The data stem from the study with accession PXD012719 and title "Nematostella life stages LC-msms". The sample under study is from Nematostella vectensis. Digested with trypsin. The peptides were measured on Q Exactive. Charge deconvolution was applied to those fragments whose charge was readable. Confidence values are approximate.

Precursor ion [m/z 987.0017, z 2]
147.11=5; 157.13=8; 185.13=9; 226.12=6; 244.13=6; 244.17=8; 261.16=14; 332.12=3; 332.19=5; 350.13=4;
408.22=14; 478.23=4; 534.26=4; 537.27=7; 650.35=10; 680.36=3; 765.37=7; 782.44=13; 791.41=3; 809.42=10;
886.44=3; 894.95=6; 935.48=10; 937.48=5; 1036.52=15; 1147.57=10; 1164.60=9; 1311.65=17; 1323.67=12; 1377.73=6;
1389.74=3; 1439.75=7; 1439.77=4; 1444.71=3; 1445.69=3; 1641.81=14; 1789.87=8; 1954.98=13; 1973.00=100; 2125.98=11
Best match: AIFSDKFQTGLDLEFNK
Confidence: 0.99
Also possible: none in contention
PTMs: none | Chemical formula: C91H137N21O28 | Monoisotopic mass: 1971.9942 Da | Matched intensity: 80%
Assigned peaks:
147.11,y1
157.13,a2
185.13,b2
244.13,y2-NH3
261.16,y2
332.12,int FSD-H2O
332.19,b3
350.13,int FSD
408.22,y3
478.23,int FSDK
534.26,b5
537.27,y4
650.35,y5
765.37,y6
791.41,b7-H2O
809.42,b7
886.44,y15-NH3++
894.95,y15++
935.48,y8
937.48,b8
1036.52,y9
1147.57,y10-NH3
1164.60,y10
1311.65,y11
1323.67,b12
1439.75,y12
1641.81,y14
1973.00,parent